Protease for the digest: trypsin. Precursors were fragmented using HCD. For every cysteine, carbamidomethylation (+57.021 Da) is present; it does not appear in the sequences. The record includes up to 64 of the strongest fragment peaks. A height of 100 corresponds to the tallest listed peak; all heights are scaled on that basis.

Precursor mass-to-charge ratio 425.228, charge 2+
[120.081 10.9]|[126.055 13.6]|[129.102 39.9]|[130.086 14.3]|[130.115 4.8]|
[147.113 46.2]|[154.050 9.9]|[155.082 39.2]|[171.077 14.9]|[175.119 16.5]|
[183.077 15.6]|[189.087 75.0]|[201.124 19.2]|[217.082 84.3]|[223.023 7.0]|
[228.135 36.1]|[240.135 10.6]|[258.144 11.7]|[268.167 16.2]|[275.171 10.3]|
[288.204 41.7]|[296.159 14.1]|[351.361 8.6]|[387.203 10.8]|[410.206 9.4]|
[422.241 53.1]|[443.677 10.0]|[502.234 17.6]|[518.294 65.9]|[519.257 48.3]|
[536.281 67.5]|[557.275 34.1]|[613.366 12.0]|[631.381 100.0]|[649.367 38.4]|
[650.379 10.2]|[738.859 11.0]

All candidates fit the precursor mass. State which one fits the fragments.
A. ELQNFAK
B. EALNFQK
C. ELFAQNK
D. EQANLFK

Answer B: EALNFQK.

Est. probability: 99%
Peak labels: 120.08 imm. F | 129.10 y1-H2O | 130.09 y1-NH3 | 147.11 y1 | 183.08 b2-H2O | 258.14 y2-NH3 | 275.17 y2 | 296.16 b3-H2O | 410.21 b4-H2O | 422.24 y3 | 519.26 y4-NH3 | 536.28 y4 | 557.28 b5-H2O | 649.37 y5